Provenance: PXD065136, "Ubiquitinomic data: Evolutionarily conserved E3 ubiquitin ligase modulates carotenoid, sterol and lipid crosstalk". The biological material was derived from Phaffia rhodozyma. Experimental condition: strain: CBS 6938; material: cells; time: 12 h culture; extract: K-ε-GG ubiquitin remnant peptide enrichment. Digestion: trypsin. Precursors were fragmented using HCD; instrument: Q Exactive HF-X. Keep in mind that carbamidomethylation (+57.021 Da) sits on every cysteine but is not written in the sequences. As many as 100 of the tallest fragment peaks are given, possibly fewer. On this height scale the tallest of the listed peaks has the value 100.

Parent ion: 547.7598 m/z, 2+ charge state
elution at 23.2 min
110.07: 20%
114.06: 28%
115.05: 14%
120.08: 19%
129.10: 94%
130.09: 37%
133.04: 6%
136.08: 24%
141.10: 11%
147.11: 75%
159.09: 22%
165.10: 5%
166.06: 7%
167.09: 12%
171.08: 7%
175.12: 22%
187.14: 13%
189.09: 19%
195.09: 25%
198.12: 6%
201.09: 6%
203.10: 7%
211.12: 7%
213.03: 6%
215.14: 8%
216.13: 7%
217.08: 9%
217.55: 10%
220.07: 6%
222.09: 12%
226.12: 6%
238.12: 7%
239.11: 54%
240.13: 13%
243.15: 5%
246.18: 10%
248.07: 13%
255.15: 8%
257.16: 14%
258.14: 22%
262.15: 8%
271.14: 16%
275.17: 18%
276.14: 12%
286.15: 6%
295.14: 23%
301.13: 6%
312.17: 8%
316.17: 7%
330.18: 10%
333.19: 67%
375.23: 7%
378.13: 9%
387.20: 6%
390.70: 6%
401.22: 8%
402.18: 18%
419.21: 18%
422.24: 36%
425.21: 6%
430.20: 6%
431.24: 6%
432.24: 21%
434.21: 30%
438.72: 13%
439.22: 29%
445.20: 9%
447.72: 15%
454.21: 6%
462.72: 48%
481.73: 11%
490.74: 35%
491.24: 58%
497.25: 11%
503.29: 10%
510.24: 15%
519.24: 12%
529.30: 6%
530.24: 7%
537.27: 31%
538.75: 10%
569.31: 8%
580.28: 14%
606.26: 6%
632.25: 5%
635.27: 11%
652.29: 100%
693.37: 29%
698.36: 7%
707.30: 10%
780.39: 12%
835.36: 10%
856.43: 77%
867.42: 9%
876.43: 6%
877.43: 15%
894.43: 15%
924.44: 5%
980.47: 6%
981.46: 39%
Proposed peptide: (+42.01)-ASK(+114.04)DDFQK, firm, 99%
Modified residues: acetylation on the N-terminus and a diglycine remnant of ubiquitin on K3; Formula: C46H71N13O18; Monoisotopic mass: 1093.5040 Da; Share of listed intensity explained: 37%; Bond coverage: 7 of 7; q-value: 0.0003; Protein match: 40s ribosomal protein s20 (A0A0F7SJL9); Location: 2-9; Organism: Phaffia rhodozyma; Observed mass: 1093.505 Da
Peak annotations:
mz,ion
147.11,y_1
275.17,y_2
422.24,y_3
537.27,y_4
652.29,y_5
894.43,y_6
447.72,y_6(2+)
981.46,y_7
491.24,y_7(2+)
114.06,b_1
201.09,b_2
129.10,y_1-18
130.09,y_1-17
257.16,y_2-18
258.14,y_2-17
635.27,y_5-17
876.43,y_6-18
425.21,b_3-18
538.75,parent-18(2+)
378.13,internal DDF
445.20,internal SK(+114.04)D
120.08,imm(F)